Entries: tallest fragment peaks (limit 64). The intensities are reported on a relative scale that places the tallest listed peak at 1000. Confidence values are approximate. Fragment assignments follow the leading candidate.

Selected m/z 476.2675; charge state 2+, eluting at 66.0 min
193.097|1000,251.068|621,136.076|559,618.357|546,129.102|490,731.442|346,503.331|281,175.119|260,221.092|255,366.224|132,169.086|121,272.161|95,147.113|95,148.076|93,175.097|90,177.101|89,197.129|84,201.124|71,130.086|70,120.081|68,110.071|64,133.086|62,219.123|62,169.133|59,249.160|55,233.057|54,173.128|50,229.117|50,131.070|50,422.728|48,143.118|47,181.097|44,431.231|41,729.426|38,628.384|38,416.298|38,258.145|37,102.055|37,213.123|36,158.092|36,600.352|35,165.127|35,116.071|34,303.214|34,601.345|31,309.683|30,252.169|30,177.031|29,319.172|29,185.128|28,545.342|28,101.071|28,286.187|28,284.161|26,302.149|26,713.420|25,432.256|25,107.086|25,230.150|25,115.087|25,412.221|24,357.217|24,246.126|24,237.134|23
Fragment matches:
mz,ion
175.119,y1 +R
303.214,y2 +K
416.298,y3 +L
503.331,y4 +S
252.169,y4 2+
618.357,y5 +D
309.683,y5 2+
731.442,y6 +I
366.224,y6 2+
221.092,b2 +GY
158.092,y1-NH3
286.187,y2-NH3
600.352,y5-H2O
357.217,y6-H2O 2+
193.097,a2
173.128,SL-CO internal
201.124,SL internal
229.117,ID internal
136.076,imm. Y
Best hit: GYIDSLKR
Estimated probability: 0.90
Also possible: GYIDLSKR, probability 0.10
Modified residues: none
Calculated mass: 950.5185 Da
Mass error: +2.0 ppm
Share of listed intensity explained: 54%
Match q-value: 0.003
From protein: Keratin, type II cytoskeletal 2 epidermal (KRT2, P35908)
Residues: 231-238
Observed mass: 950.520 Da
Specificity: one end was not made by the enzyme
Stretches of unproven order: G1-Y2

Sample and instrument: This one is from Homo sapiens. Digestion enzyme: trypsin. Precursors were fragmented using HCD; instrument: Q Exactive.